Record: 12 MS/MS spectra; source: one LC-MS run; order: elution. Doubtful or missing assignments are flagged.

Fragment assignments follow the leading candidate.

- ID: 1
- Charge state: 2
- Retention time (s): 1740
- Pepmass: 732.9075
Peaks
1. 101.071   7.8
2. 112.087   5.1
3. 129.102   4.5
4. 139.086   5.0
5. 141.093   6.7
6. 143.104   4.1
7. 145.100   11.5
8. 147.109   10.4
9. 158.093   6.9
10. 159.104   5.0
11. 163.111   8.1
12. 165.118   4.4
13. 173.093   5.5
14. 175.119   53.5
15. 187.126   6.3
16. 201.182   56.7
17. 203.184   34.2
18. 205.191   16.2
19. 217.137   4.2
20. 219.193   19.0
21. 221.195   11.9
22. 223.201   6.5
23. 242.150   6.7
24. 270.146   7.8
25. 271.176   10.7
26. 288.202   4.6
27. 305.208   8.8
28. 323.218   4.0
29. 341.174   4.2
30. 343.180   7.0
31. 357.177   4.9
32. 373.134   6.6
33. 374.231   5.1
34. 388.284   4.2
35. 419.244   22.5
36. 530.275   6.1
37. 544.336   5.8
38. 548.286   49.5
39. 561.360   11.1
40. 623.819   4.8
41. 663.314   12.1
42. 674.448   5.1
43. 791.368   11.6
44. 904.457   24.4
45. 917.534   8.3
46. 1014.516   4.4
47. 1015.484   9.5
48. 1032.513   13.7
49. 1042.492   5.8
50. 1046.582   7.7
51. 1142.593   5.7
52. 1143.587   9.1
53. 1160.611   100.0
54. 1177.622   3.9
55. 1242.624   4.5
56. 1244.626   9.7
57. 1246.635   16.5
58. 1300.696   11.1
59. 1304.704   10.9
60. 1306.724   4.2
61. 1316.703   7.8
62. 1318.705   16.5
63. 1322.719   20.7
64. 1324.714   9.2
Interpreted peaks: 101.071 (imm Q), 112.087 (imm R-NH3), 158.093 (y1-NH3), 175.119 (y1), 242.150 (internal QL), 271.176 (y2-NH3), 288.202 (y2), 357.177 (internal LQD), 373.134 (internal QDE), 419.244 (y3), 530.275 (y4-H2O), 544.336 (b2-NH3), 548.286 (y4), 561.360 (b2), 663.314 (y5), 674.448 (b3), 791.368 (y6), 904.457 (y7), 917.534 (b5), 1014.516 (y8-H2O), 1015.484 (y8-NH3), 1032.513 (y8), 1046.582 (b6), 1177.622 (b7)
Peptide call: [iTRAQ8plex]-KQLQDEMLR - strong, 85% or K[iTRAQ8plex]QLQDEMLR - very weak, 15%
The doubt is over which residue is modified.
Stretches of unproven order: none

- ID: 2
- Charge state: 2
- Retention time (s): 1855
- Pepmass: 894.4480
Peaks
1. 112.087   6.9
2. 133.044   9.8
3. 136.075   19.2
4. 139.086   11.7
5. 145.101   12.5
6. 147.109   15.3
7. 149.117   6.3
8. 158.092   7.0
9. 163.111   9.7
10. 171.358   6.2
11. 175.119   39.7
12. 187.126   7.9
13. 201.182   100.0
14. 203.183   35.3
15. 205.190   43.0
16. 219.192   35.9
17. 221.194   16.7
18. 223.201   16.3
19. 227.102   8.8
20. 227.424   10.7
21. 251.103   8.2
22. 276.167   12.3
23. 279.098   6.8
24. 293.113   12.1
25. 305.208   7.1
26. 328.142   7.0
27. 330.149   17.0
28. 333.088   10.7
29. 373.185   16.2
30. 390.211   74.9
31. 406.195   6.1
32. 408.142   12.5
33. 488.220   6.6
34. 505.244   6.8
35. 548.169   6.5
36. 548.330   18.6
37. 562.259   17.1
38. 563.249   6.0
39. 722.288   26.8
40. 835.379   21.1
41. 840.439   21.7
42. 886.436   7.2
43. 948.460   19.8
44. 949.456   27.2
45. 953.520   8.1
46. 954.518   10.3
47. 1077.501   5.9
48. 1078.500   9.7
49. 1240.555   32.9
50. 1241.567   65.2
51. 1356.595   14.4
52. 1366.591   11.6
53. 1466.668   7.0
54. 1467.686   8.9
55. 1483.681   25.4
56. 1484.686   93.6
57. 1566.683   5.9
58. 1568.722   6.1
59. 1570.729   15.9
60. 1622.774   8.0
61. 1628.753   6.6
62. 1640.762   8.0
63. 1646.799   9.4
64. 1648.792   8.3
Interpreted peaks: 112.087 (imm R-NH3), 133.044 (imm C(cam)), 136.075 (imm Y), 158.092 (y1-NH3), 175.119 (y1), 276.167 (y2), 333.088 (internal C[Carbamidomethyl]GD), 373.185 (y3-NH3), 390.211 (y3), 406.195 (internal YEL), 408.142 (internal DYE), 505.244 (y4), 548.330 (b2), 562.259 (y5), 722.288 (y6), 835.379 (y7), 840.439 (b4), 948.460 (y8), 953.520 (b5), 1077.501 (y9), 1240.555 (y10)
Peptide call: [iTRAQ8plex]-KDYELLC[Carbamidomethyl]GDNTR - strong, 90% or K[iTRAQ8plex]DYELLC[Carbamidomethyl]GDNTR - very weak, 10%
The doubt is over which residue is modified.
Stretches of unproven order: K1-D2

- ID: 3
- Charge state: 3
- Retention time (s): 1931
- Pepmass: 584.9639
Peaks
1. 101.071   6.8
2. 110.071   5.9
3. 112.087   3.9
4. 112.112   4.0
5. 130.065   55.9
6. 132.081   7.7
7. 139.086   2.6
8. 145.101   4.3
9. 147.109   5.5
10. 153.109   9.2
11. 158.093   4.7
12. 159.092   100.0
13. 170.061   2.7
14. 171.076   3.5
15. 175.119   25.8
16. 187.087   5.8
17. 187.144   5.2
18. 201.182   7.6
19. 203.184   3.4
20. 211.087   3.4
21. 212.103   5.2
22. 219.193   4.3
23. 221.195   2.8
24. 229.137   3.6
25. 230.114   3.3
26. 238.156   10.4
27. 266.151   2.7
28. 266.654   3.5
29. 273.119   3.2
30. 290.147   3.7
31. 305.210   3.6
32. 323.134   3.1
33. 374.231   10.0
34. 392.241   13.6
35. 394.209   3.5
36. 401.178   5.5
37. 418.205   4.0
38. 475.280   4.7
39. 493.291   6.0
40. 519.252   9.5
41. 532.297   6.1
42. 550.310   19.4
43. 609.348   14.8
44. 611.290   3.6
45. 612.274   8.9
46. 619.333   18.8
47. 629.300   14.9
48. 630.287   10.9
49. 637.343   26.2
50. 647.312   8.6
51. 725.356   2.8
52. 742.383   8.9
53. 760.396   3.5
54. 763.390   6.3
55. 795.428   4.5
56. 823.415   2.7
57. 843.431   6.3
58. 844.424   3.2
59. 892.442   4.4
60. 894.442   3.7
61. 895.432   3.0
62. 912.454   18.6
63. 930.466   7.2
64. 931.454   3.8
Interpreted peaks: no assignments
Peptide call: none found

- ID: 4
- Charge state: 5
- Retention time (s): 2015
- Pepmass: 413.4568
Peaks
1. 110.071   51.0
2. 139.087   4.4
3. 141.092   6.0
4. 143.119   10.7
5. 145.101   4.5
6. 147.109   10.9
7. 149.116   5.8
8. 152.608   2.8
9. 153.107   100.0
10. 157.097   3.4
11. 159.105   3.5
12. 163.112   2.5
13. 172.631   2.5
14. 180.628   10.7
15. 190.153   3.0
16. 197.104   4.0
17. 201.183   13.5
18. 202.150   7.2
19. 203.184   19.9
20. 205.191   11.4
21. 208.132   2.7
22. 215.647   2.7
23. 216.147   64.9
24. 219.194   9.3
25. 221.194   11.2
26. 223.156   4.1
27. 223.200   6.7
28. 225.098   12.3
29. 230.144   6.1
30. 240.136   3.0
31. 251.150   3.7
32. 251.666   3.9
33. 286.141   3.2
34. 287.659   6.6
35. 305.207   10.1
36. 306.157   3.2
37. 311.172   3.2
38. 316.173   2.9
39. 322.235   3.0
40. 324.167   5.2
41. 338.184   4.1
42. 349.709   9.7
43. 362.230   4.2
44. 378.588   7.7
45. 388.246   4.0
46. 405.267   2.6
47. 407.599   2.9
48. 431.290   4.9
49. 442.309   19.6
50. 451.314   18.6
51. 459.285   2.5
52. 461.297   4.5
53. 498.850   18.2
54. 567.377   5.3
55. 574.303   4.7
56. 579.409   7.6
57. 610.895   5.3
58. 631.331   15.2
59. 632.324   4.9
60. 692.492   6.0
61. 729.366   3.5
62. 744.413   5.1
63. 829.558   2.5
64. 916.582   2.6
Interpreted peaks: 110.071 (imm H), 305.207 (tag ion), 378.588 (y4+++), 388.246 (b1), 407.599 (y5+++), 431.290 (a2), 442.309 (y2++), 451.314 (y1), 459.285 (b2), 498.850 (y3++), 567.377 (y4++), 574.303 (b3), 610.895 (y5++), 631.331 (b4), 744.413 (b5)
Peptide call: [iTRAQ8plex]-T[Dehydrated]ADGIVSHLK[iTRAQ8plex]K[iTRAQ8plex] - strong, 85%
From protein: Protein disulfide-isomerase (Pdia3, D3K382); Taxon: Capra hircus; Stretches of unproven order: none

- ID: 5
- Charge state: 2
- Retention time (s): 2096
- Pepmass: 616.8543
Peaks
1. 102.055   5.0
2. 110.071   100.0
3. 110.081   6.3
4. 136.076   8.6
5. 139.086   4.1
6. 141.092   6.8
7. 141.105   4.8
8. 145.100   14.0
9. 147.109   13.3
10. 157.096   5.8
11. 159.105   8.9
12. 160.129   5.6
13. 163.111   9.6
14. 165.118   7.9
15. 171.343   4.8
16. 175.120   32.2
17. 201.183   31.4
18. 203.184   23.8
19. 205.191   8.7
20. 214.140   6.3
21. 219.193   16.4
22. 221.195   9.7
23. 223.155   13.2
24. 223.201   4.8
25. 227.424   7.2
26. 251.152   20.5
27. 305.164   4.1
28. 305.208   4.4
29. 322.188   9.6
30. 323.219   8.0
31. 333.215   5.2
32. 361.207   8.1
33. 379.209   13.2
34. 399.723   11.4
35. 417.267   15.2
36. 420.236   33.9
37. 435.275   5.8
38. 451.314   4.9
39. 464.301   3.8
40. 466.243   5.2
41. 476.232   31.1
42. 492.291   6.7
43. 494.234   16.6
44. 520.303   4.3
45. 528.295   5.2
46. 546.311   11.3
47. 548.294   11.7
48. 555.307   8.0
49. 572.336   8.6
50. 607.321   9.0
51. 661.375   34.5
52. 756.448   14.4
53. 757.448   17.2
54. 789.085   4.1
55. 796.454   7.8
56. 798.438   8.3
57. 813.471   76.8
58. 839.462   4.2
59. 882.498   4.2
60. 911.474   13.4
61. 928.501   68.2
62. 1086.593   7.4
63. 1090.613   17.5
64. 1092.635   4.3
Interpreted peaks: 110.071 (imm H), 175.120 (y1), 223.155 (internal IH-CO), 251.152 (internal IH), 305.164 (y2-NH3), 322.188 (y2), 379.209 (internal GAIH), 399.723 (b5++), 420.236 (b1), 435.275 (y3), 520.303 (a3), 548.294 (b3), 555.307 (y4-NH3), 572.336 (y4), 661.375 (b4), 756.448 (y6), 796.454 (y7-NH3), 798.438 (b5), 813.471 (y7)
Peptide call: [iTRAQ8plex]-N[Deamidated]GAIHIFR - very strong, 99%
Stretches of unproven order: none

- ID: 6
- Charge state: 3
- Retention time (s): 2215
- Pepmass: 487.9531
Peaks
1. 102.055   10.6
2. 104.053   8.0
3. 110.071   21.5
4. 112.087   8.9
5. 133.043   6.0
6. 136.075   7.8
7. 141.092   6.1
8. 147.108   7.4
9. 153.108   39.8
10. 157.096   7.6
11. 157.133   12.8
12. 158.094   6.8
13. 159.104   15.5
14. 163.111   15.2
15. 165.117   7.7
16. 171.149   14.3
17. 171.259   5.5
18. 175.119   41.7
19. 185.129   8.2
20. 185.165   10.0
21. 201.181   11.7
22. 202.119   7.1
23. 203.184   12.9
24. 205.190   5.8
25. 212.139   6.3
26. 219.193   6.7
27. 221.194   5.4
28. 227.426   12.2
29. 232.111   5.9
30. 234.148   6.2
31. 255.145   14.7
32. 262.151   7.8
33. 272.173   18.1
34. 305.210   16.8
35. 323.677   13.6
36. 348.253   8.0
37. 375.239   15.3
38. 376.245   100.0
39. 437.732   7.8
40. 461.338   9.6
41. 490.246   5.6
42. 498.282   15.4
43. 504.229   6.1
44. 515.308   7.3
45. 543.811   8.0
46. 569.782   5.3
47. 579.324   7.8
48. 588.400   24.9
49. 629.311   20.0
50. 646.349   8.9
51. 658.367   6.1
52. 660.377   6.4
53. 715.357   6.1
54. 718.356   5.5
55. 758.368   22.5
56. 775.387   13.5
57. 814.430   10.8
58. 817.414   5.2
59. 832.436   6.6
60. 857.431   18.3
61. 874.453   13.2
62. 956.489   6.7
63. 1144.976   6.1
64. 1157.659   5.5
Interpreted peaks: 102.055 (imm E), 104.053 (imm M), 112.087 (imm R-NH3), 158.094 (y1-NH3), 175.119 (y1), 255.145 (y2-NH3), 272.173 (y2), 305.210 (tag ion), 323.677 (y5++), 348.253 (a1), 376.245 (b1), 437.732 (y7++), 461.338 (a2), 498.282 (y4-NH3), 515.308 (y4), 543.811 (y9++), 588.400 (b3), 629.311 (y5-NH3), 646.349 (y5), 758.368 (y6-NH3), 775.387 (y6), 857.431 (y7-NH3), 874.453 (y7), 956.489 (y8-NH3)
Peptide call: [iTRAQ8plex]-ALVVEMSRPR - very strong, 99%
Stretches of unproven order: L2-V3, S7-R8

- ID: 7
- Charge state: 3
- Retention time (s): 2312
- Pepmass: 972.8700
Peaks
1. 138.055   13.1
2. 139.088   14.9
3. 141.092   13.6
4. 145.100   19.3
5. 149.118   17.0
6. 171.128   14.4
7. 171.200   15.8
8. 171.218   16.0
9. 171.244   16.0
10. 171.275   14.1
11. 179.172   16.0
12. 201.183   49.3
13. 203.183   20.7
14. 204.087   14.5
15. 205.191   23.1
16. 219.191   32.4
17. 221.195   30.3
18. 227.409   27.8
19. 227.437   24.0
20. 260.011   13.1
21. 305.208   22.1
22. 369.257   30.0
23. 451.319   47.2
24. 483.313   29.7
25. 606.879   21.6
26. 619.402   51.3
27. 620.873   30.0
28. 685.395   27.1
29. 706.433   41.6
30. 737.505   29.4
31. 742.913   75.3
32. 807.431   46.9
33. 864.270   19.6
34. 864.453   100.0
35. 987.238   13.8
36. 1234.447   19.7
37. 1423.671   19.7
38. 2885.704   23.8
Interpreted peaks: 305.208 (tag ion), 369.257 (b1++), 451.319 (y1), 483.313 (b3++), 619.402 (y3), 620.873 (b5++), 685.395 (b6++), 706.433 (y4), 737.505 (b1), 742.913 (b7++), 807.431 (b8++), 864.453 (b9++)
Peptide call: [iTRAQ8plex]-K[iTRAQ8plex]VEFQEN[Deamidated]ENIELQSPAK[iTRAQ8plex] - very strong, 98%
Stretches of unproven order: V2-E3, F4-Q5, I10-Q13, P15-A16

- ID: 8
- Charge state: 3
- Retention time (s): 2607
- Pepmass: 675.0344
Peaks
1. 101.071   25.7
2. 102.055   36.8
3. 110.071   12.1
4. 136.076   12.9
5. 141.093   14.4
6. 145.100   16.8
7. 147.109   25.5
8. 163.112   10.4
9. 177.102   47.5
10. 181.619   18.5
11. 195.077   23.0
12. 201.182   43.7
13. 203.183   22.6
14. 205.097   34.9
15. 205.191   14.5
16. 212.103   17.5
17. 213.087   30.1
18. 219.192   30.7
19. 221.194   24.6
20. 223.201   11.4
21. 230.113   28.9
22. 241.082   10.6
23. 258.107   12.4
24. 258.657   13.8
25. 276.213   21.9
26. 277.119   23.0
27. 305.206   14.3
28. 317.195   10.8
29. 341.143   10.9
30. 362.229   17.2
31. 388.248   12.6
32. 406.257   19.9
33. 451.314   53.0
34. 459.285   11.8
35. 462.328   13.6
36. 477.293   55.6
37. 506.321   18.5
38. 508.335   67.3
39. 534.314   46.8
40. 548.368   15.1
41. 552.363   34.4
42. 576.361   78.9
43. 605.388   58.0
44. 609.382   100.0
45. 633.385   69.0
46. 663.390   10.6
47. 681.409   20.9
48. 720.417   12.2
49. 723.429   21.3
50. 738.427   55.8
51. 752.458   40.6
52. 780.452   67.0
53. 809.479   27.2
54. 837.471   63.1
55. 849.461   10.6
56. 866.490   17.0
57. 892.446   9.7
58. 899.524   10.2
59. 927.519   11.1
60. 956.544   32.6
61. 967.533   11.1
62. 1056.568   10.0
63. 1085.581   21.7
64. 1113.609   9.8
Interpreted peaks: 101.071 (imm Q), 102.055 (imm E), 406.257 (b1), 451.314 (y1), 459.285 (b2-H2O), 477.293 (b2), 548.368 (a3), 552.363 (y2), 576.361 (b3), 720.417 (y3-H2O), 723.429 (b4), 738.427 (y3), 752.458 (a5), 780.452 (b5), 849.461 (y4-NH3), 866.490 (y4), 899.524 (a6), 927.519 (b6), 967.533 (y5), 1056.568 (b7)
Peptide call: [iTRAQ8plex]-TAVFGFETQE[Carbamidomethyl]TK[iTRAQ8plex] - moderate, 70%

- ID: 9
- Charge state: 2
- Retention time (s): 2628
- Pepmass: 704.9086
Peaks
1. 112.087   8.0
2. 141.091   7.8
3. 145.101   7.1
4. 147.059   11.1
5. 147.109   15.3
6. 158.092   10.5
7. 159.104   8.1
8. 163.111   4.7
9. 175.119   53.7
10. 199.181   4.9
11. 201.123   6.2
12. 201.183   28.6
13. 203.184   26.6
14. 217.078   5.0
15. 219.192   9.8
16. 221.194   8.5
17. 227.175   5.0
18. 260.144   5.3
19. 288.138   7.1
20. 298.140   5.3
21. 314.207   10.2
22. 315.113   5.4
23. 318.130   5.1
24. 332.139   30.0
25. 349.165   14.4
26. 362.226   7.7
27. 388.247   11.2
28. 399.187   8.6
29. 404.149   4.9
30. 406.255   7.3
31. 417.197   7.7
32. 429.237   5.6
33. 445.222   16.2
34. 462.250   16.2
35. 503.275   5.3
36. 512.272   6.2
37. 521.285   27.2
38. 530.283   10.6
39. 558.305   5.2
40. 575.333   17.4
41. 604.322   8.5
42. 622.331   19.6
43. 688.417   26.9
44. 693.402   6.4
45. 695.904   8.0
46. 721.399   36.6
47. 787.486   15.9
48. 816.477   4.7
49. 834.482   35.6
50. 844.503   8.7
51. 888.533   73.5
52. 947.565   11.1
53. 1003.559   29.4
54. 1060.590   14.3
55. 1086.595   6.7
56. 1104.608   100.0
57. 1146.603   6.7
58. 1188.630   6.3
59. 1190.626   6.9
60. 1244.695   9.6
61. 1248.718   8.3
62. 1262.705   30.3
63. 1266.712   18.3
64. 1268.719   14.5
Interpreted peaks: 112.087 (imm R-NH3), 158.092 (y1-NH3), 175.119 (y1), 199.181 (internal LI-CO), 201.123 (internal TV), 227.175 (internal LI), 260.144 (internal LC[Propionamide]-CO), 288.138 (internal LC[Propionamide]), 314.207 (internal TVL), 332.139 (y2-NH3), 349.165 (y2), 406.255 (b1), 429.237 (internal DTVL), 445.222 (y3-NH3), 462.250 (y3), 503.275 (b2-H2O), 521.285 (b2), 558.305 (y4-NH3), 575.333 (y4), 604.322 (b3-H2O), 622.331 (b3), 688.417 (y5), 695.904 (precursor-H2O++), 721.399 (b4), 787.486 (y6), 816.477 (b5-H2O), 834.482 (b5), 888.533 (y7), 947.565 (b6), 1003.559 (y8)
Peptide call: [iTRAQ8plex]-TDTVLILC[Propionamide]R - strong, 90%
From protein: Calcyclin-binding protein (CACYBP, A0A452FJL5); Taxon: Capra hircus; Stretches of unproven order: none

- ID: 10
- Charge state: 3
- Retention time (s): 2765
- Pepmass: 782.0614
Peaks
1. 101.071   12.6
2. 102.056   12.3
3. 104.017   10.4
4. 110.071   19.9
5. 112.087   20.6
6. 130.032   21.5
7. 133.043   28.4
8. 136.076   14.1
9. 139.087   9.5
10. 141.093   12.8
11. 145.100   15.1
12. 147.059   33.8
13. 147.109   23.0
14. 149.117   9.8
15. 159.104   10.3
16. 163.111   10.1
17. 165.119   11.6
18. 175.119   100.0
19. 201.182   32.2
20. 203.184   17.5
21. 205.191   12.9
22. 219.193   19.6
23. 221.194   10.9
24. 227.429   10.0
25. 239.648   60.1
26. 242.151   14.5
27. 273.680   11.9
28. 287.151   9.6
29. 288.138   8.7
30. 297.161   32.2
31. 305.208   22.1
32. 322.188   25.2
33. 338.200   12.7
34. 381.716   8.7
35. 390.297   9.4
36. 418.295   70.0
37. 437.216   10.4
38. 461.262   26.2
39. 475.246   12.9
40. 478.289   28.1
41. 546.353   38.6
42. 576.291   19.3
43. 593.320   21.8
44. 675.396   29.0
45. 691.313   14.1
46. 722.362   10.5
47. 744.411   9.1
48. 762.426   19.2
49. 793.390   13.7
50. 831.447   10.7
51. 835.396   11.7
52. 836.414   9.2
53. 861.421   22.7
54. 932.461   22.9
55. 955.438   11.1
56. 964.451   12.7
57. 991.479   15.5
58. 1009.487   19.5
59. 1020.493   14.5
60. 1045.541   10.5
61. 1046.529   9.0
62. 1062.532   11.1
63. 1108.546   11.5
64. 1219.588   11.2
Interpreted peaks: no assignments
Peptide call: unassigned

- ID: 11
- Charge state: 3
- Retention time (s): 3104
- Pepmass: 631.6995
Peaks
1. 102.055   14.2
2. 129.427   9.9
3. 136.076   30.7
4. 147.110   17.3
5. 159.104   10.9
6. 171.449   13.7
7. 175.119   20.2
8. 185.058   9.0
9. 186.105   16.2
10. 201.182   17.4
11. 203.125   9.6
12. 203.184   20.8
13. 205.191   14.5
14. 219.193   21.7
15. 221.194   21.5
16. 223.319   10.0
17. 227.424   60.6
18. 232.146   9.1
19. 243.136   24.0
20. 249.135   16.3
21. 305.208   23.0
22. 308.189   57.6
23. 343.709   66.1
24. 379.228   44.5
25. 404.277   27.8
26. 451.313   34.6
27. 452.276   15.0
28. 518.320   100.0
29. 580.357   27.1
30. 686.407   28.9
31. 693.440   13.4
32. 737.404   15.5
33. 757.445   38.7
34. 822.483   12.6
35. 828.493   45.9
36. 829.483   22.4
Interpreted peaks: 102.055 (imm E), 305.208 (tag ion), 404.277 (b1), 451.313 (y1), 518.320 (b2), 580.357 (y2), 686.407 (b4), 693.440 (y3), 757.445 (b5), 822.483 (y4)
Peptide call: [iTRAQ8plex]-VNPAAALEELEK[iTRAQ8plex] isolated at M+1 - very strong, 99%
Stretches of unproven order: P3-A4, A6-E8

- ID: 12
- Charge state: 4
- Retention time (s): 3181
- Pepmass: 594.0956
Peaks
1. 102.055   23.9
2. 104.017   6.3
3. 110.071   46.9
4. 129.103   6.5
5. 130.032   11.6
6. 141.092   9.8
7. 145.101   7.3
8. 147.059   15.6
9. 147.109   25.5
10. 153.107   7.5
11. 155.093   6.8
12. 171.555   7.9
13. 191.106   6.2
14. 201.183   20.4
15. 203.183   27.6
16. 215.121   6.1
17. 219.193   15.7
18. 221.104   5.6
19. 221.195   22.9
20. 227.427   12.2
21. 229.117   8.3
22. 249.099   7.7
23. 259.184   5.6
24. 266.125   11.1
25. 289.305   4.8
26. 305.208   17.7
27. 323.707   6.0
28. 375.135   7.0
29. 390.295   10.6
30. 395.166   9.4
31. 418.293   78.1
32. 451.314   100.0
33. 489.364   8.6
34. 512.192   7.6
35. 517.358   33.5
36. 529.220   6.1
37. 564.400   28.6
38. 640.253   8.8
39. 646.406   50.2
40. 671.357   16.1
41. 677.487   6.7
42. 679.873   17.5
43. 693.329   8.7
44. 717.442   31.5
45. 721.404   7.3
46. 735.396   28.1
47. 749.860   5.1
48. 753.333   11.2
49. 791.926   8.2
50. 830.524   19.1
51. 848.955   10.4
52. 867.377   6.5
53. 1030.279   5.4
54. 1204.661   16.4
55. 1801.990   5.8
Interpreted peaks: 102.055 (imm E), 110.071 (imm H), 229.117 (internal VE), 266.125 (internal HQ), 390.295 (a1), 418.293 (b1), 451.314 (y1), 489.364 (a2), 512.192 (internal C[Carbamidomethyl]AE[Methyl]H), 517.358 (b2), 564.400 (y2), 646.406 (b3), 671.357 (b9++), 677.487 (y3), 717.442 (b4), 735.396 (b10++), 791.926 (b11++), 830.524 (b5), 848.955 (b12++), 1204.661 (b8)
Peptide call: [iTRAQ8plex]-LVEALC[Carbamidomethyl]AE[Methyl]HQINLIK[iTRAQ8plex] - strong, 85%
Stretches of unproven order: C6-E8

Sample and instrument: Taxonomy: Capra hircus. Recorded for this sample: strain: Anhui white goat; material: ovary; itraq mix: prepubertal and pubertal ovaries. For digestion, trypsin was used. Acquisition instrument: Q Exactive HF.